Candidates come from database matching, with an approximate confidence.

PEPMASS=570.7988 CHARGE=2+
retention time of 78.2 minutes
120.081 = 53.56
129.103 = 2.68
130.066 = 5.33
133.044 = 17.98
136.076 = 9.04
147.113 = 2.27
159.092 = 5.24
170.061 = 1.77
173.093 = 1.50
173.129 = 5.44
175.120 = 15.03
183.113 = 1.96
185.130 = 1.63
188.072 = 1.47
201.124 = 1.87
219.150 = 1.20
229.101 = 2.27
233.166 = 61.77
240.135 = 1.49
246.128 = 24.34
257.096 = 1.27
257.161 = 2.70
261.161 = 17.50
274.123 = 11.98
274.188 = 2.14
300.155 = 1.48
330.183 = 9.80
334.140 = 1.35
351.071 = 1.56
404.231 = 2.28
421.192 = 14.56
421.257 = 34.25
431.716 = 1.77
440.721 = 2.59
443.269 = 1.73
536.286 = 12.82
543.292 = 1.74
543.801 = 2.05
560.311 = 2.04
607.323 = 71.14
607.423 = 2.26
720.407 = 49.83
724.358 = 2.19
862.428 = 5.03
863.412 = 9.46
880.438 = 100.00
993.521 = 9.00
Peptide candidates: {"FLC[Carbamidomethyl]IADFVR": 0.99}
Calculated mass: 1139.5798 Da; Error: +2.9 ppm; Matched intensity: 88%; Bonds covered: 8 of 8; Measured neutral mass: 1139.583 Da; Order not shown by the fragments: none
Fragment ions: immonium F (120.081); immonium C(cam) (133.044); y1 (175.120); IA internal (185.130); a2 (233.166); LC[Carbamidomethyl]-CO internal (246.128); y2-NH3 (257.161); b2 (261.161); LC[Carbamidomethyl] internal (274.123); y2 (274.188); IAD internal (300.155); ADF internal (334.140); y3-NH3 (404.231); b3 (421.192); y3 (421.257); y7-H2O 2+ (431.716); y7 2+ (440.721); y4 (536.286); y5 (607.323); y6 (720.407); y7-H2O (862.428); y7-NH3 (863.412); y7 (880.438); y8 (993.521)

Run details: Digest: trypsin. Spectra from Q Exactive, fragmentation method HCD.